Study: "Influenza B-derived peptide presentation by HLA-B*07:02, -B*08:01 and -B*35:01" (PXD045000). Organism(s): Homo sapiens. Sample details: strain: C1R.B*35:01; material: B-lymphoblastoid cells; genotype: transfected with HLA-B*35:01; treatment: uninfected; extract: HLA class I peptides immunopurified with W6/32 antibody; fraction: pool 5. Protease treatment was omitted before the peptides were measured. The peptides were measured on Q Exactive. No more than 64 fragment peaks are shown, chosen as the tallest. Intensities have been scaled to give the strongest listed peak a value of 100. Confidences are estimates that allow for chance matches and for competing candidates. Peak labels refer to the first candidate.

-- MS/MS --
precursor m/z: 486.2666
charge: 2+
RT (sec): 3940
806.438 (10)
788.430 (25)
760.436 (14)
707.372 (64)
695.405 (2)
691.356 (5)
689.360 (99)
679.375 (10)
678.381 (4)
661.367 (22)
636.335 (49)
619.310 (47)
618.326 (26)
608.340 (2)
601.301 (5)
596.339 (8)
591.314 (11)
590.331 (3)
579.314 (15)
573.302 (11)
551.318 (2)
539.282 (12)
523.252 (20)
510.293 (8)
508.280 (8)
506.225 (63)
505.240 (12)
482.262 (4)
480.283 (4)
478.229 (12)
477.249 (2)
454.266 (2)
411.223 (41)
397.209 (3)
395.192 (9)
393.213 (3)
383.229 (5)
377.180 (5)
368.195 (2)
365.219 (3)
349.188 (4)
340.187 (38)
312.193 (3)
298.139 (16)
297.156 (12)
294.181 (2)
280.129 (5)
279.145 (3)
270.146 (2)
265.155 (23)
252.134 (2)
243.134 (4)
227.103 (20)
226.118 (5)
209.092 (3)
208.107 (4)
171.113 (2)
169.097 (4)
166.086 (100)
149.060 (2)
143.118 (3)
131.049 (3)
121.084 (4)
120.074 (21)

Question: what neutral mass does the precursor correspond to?
From (m/z − 1.00728) × 2 we get 970.519 Da.

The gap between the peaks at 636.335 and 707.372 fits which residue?
The interval measures 71.037 and matches alanine (A), residue mass 71.037.

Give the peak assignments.
166.09  y1
265.16  y2
226.12  b2
297.16  b3
523.25  b5
636.34  b6
707.37  b7
806.44  b8
208.11  b2-H2O
209.09  b2-NH3
279.15  b3-H2O
280.13  b3-NH3
377.18  b4-NH3
505.24  b5-H2O
506.23  b5-NH3
618.33  b6-H2O
619.31  b6-NH3
689.36  b7-H2O
788.43  b8-H2O
608.34  a6
679.38  a7
143.12  internal AV-CO
169.10  internal PA
171.11  internal AV
227.10  internal PE
243.13  internal EL
298.14  internal APE
340.19  internal PEL
395.19  internal PAPE
411.22  internal APEL
508.28  internal PAPEL
510.29  internal PELAV
579.31  internal PAPELA

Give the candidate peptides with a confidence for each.
QPAPELAVF (very strong, 99%)

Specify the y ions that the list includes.
y1 and y2.

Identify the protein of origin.
Centriole and centriolar satellite protein OFD1 (OFD1, O75665), residues 474 to 482.

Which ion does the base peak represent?
That peak, m/z 166.086, is y1: the last residue (F), charge 1+.

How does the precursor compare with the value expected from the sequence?
We calculate m/z 486.2635, so the error is +6.4 ppm.